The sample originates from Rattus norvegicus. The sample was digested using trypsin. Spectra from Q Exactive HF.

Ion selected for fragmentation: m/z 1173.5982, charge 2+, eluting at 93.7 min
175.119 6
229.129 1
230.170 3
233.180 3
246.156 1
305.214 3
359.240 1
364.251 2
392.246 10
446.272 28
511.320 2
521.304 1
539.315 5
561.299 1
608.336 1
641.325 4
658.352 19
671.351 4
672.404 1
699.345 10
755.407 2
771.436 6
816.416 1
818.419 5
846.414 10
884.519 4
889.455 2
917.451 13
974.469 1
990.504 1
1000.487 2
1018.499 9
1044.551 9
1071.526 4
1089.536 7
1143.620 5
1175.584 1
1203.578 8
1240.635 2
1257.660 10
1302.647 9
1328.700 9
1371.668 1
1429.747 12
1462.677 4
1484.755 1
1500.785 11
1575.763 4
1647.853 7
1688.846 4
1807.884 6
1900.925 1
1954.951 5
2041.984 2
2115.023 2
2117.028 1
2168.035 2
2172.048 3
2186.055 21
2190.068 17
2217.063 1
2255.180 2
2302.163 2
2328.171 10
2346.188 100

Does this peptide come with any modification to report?
Yes, as follows: a TMTpro tag on the N-terminus, carbamidomethylation on C3 and carbamidomethylation on C10.

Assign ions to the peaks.
y1 +R = 175.119, y2 +A = 246.156, y3 +L = 359.240, y4 +S = 446.272, y5 +D = 561.299, y6 +P = 658.352, y7 +L = 771.436, y8 +L = 884.519, y9 +C(+57.02) = 1044.551, y10 +V = 1143.620, y11 +N = 1257.660, y12 +A = 1328.700, y13 +T = 1429.747, y14 +A = 1500.785, y15 +F = 1647.853, y16 +C(+57.02) = 1807.884, y17 +F = 1954.951, b1 +(+304.21)-S = 392.246, b2 +F = 539.315, b3 +C(+57.02) = 699.345, b4 +F = 846.414, b5 +A = 917.451, b6 +T = 1018.499, b7 +A = 1089.536, b8 +N = 1203.578, b9 +V = 1302.647, b10 +C(+57.02) = 1462.677, b11 +L = 1575.763, b12 +L = 1688.846, b14 +PD = 1900.925, y2-NH3 = 229.129, y6-NH3 = 641.325, y11-NH3 = 1240.635, b2-H2O = 521.304, b6-H2O = 1000.487, b7-H2O = 1071.526, a1 = 364.251, a2 = 511.320, a3 = 671.351, a4 = 818.419, a5 = 889.455, a6 = 990.504, a8 = 1175.584, precursor = 2346.188, whole tag = 305.214

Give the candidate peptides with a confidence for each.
{"(+304.21)-SFC(+57.02)FATANVC(+57.02)LLPDSLAR": "very strong, 99%"}

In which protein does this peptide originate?
Sphingomyelin phosphodiesterase 3 (Smpd3, O35049), residues 123 to 140.